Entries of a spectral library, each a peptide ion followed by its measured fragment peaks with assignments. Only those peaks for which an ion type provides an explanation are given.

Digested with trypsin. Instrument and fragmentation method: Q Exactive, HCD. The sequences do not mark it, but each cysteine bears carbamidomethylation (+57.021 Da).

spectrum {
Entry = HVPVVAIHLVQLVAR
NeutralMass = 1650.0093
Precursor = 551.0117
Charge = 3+
m/z,RA,Ion
143.117,5,int(VA-CO)
157.133,8,int(AI-CO)
169.133,15,int(VP-CO)
171.112,5,int(VA)
175.118,22,y1+
185.127,8,int(AI)
197.127,25,int(VP)
209.139,100,a2+
213.159,4,int(LV)
237.134,86,b2+
246.154,4,y2+
251.149,4,int(IH)
296.195,13,int(VPV)
367.232,29,int(PVVA)
427.251,5,b8++
468.291,12,y8++
480.316,9,int(PVVAI)
586.364,15,y5+
609.883,14,y11++
685.432,24,y6+
707.944,84,y13++
716.442,4,b7+
730.446,3,b14-NH3++
798.517,26,y7+
935.571,44,y8+
1048.660,8,y9+
1119.685,14,y10+
}
Reliability: 99%

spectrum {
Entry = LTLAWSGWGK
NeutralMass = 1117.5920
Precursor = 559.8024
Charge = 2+
m/z,RA,Ion
84.081,5,imm K-NH3
86.097,100,imm L/I
129.102,9,y1-H2O+
157.133,9,int(LA-CO)
159.091,8,imm W
185.127,7,int(LA)
187.143,34,a2+
197.128,20,b2-H2O+
204.133,10,y2+
215.138,37,b2+
310.211,22,b3-H2O+
447.235,8,y4+
534.263,18,y5+
720.343,34,y6+
791.377,31,y7+
904.462,31,y8+
1005.505,10,y9+
}
Reliability: 99%